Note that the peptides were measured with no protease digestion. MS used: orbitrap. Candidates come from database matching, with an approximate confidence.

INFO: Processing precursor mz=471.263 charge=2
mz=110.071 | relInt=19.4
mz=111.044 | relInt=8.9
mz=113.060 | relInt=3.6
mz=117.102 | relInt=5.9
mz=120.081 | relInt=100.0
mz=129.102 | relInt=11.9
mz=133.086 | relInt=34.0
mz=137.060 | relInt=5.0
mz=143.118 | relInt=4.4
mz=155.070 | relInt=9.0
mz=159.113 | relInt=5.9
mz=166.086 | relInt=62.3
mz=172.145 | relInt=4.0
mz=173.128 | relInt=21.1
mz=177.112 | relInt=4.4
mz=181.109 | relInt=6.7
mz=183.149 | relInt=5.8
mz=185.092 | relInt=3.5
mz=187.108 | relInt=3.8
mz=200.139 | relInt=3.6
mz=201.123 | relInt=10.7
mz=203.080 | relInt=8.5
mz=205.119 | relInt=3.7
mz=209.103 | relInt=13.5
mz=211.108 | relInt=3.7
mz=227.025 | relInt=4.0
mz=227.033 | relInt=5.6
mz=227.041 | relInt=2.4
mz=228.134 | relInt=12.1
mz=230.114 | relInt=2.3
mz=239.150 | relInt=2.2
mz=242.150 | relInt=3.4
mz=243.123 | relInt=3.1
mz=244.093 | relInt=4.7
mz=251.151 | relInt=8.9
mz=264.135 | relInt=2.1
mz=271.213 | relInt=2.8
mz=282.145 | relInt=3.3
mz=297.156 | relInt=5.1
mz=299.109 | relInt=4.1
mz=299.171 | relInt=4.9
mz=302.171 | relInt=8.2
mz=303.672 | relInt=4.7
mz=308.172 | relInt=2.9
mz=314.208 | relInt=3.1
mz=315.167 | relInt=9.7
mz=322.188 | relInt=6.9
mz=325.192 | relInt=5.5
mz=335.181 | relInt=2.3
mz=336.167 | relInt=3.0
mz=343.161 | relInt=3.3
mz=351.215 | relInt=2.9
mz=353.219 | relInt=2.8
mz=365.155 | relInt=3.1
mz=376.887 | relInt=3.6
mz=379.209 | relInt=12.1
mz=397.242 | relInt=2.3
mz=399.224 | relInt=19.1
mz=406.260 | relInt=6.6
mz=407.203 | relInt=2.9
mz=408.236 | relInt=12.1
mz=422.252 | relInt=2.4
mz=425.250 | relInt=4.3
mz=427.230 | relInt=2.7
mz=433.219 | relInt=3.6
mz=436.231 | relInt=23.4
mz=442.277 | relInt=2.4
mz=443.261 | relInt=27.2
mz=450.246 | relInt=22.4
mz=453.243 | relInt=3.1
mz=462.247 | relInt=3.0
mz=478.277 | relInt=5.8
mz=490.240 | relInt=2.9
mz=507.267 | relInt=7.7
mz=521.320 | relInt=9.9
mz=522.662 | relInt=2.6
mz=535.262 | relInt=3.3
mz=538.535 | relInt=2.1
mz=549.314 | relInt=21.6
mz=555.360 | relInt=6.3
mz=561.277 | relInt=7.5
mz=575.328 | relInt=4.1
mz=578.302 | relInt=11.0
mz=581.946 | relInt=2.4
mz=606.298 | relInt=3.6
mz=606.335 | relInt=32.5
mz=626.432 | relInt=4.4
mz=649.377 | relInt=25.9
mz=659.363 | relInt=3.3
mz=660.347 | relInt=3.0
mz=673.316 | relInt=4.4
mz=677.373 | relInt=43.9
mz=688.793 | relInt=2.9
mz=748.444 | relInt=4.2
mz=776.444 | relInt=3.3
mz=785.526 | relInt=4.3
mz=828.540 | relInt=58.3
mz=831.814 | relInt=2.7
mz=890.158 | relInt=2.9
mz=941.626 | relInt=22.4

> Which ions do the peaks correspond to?
y1 +F	166.086
b2 +VQ	228.134
b3 +A	299.171
b4 +H	436.231
b5 +L	549.314
b6 +G	606.335
b6++	303.672
b7 +A	677.373
b8 +V	776.444
b2-NH3	211.108
b3-NH3	282.145
b7-H2O	659.363
b7-NH3	660.347
a2	200.139
a4	408.236
a5	521.320
a7	649.377
a8	748.444
internal-LGA	242.150
internal-HLG	308.172
internal-AHL	322.188
internal-AHLG	379.209
internal-QAHL	450.246
immonium H	110.071
immonium F	120.081

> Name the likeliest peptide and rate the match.
1) VQAHLGAVF - 99%